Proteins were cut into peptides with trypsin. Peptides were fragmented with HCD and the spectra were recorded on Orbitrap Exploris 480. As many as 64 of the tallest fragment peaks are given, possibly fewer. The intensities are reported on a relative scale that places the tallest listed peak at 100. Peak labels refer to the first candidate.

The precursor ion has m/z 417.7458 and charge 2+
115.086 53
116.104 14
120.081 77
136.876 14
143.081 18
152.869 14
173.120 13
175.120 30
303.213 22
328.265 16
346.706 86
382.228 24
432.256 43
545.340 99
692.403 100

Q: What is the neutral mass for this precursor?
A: M = (m/z − 1.00728) × 2 = 833.477 Da.

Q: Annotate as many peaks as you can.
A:
* 175.12 = y1 +R
* 303.21 = y2 +K
* 432.26 = y3 +E
* 545.34 = y4 +L
* 692.40 = y5 +F
* 346.71 = y5++
* 382.23 = y6++ +A
* 143.08 = b2 +AA
* 115.09 = a2
* 120.08 = immonium F

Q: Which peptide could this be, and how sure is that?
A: AAFLEKR
How sure: 99%